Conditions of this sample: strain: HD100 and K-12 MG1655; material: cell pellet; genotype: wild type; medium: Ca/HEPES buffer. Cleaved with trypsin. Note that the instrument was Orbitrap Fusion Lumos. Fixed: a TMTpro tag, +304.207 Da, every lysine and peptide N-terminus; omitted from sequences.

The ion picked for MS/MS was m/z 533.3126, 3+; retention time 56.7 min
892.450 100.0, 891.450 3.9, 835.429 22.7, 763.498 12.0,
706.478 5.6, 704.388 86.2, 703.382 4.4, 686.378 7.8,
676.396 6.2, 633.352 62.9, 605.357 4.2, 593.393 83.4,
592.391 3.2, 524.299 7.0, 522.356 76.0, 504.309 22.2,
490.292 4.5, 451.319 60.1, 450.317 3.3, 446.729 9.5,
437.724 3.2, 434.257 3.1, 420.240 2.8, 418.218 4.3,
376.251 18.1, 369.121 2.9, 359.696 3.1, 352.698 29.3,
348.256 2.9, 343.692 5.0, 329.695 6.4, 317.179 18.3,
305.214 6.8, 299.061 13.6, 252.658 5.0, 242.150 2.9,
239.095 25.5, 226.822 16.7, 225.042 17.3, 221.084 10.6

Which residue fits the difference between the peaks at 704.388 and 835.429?
Spacing 131.041 -> methionine (M), residue mass 131.040.

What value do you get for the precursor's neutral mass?
It comes to 1596.916 Da, via (m/z − 1.00728) × 3.

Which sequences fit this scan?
{"AQEAMGIAAK": "99%"}

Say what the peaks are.
242.150: GIA internal
305.214: whole tag
348.256: a1
376.251: b1
451.319: y1
504.309: b2
522.356: y2
593.393: y3
605.357: a3
633.352: b3
676.396: a4
686.378: b4-H2O
704.388: b4
706.478: y4
763.498: y5
835.429: b5
892.450: b6

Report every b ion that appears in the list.
b1, b2, b3, b4, b5 and b6.